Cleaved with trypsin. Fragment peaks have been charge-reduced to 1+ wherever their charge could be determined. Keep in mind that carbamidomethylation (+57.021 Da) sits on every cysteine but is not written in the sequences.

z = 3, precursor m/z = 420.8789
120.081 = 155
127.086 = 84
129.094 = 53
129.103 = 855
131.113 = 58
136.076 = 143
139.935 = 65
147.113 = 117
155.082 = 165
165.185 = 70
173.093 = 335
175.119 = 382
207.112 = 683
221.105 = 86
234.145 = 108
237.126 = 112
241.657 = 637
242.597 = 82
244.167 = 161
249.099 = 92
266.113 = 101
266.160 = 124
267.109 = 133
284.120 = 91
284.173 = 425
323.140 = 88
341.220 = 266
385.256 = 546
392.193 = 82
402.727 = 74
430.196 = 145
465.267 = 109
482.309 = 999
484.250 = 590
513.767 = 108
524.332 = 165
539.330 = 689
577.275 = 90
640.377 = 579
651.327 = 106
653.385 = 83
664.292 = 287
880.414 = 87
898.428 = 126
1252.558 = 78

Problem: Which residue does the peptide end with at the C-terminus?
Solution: K, lysine.

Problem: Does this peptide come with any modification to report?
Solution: Modifications to report: none.

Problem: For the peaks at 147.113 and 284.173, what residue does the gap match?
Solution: The spacing of 137.060 matches histidine (H), whose residue mass is 137.059.

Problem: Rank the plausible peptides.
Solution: SFKEGDLAEHK
Conf.: very high
Competing matches: nothing close

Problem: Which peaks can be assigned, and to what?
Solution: 120.081: imm(F); 129.103: y1-H2O+; 147.113: y1+; 207.112: y3++; 266.160: y2-H2O+; 284.173: y2+; 430.196: KEGD internal; 484.250: y4+; 513.767: y9++; 664.292: b6+; 880.414: y8-H2O+; 898.428: y8+